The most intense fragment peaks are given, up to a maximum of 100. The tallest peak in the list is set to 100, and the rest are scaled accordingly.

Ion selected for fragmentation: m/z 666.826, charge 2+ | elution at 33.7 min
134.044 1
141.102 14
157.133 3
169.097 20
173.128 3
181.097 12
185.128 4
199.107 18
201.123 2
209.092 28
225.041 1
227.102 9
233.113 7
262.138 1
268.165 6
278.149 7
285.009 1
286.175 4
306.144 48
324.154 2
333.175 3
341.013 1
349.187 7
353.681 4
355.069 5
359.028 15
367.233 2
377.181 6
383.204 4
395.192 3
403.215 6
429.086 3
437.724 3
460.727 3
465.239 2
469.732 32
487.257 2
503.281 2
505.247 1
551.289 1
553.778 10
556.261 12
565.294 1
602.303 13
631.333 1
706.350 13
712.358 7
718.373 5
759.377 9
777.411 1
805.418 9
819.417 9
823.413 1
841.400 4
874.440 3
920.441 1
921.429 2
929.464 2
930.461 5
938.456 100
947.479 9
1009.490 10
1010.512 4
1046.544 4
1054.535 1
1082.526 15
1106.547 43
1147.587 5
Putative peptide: EPPAPERPPEVD
Conf.: very high, 99%
Modifications: none; Formula: C58H89N15O21; Theoretical neutral mass: 1331.6357 Da; Matched intensity: 74%; Bond coverage: 10 of 11; From protein: Zinc finger protein 414 (ZNF414, Q96IQ9); Residues: 216-227; Taxon: Homo sapiens; Neutral mass: 1331.637 Da
Ions assigned: [(134.044, "y1"), (141.102, "int. PA-CO"), (169.097, "int. PA"), (199.107, "a2"), (209.092, "b2-H2O"), (227.102, "b2"), (233.113, "y2"), (306.144, "b3-H2O"), (324.154, "b3"), (377.181, "b4-H2O"), (383.204, "int. PER"), (395.192, "b4"), (437.724, "b8++"), (460.727, "y8-H2O++"), (469.732, "y8++"), (505.247, "y9++"), (551.289, "int. PAPER"), (553.778, "y10++"), (556.261, "y5"), (602.303, "y11++"), (706.350, "int. PERPPE"), (712.358, "y6"), (759.377, "b7-H2O"), (841.400, "y7"), (874.440, "b8"), (920.441, "y8-H2O"), (921.429, "y8-NH3"), (938.456, "y8"), (1009.490, "y9"), (1082.526, "b10-H2O"), (1106.547, "y10")]

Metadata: The sample was taken from Homo sapiens. MS2 fragmentation method: HCD.